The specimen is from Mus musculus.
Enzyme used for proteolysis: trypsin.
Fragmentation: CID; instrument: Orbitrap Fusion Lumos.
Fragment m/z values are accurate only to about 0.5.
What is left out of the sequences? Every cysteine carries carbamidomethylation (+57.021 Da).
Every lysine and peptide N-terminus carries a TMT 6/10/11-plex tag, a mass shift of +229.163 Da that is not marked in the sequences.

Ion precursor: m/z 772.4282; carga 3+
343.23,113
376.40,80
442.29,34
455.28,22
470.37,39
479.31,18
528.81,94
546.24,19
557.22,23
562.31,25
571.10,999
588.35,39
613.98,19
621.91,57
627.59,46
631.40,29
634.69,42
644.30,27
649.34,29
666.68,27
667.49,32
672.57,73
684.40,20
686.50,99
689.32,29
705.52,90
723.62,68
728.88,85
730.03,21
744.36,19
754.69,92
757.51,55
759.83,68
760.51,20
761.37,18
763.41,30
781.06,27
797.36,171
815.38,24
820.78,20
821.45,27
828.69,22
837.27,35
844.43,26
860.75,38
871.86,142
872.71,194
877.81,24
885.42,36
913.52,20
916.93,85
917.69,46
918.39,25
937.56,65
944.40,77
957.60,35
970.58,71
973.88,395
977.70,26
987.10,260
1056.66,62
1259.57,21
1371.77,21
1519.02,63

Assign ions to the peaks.
y5+ 571.10; b16++ 987.10; b14++ 872.71; y7+ 797.36; y3+ 343.23; b11++ 686.50; y8+ 944.40; b12++ 759.83; b15++ 937.56; b8+ 1056.66; b5+ 757.51; b7+ 957.60; y4+ 442.29; b4+ 644.30; b6+ 844.43; y11+ 1259.57; b11+ 1371.77

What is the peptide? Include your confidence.
1) TSLILSLVGEEFPEEVPAR 99%

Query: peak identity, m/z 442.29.
Ion: y4+. m/z: 442.29. Corresponds to the last 4 residues (VPAR), charge 1+.

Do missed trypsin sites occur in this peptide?
None present.

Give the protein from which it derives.
Mitochondrial Rho GTPase 2 (Rhot2, Q8JZN7), residues 18 to 36.

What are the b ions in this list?
b4, b5, b6, b7, b8, b11, b12, b14, b15 and b16.